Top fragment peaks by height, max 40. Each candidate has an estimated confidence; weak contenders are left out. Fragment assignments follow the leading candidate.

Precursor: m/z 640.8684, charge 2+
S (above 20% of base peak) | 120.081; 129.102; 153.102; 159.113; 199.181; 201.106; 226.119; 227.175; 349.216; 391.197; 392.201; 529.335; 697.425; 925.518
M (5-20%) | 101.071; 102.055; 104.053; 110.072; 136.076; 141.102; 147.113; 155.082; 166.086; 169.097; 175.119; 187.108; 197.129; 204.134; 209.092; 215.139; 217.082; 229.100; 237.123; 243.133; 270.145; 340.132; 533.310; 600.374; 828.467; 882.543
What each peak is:
- 147.113: y1 +K
- 529.335: y5
- 600.374: y6 +A
- 697.425: y7 +P
- 349.216: y7++
- 828.467: y8 +M
- 925.518: y9 +P
- 227.175: b2 +LL
- 129.102: y1-H2O
- 199.181: a2
- 141.102: internal PA-CO
- 169.097: internal PA
- 197.129: internal TI-H2O
- 201.106: internal PM-CO
- 215.139: internal TI
- 229.100: internal PM
- 243.133: internal LE
- 270.145: internal PAT
- 102.055: Imm-E
- 104.053: Imm-M
Assignment: LLEPMPAPATIK
Reliability: 99%
Molecular formula: C59H101N13O16S | Theoretical neutral mass: 1279.7210 Da | Precursor error: +1.0 ppm | Intensity explained: 65% | Cleavages seen: 7 of 11 | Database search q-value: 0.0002 | Residues the ladder does not order: P8-I11

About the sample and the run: The specimen is from Drosophila melanogaster. Proteins were proteolysed with trypsin. Mass spectrometer Q Exactive, fragmentation HCD.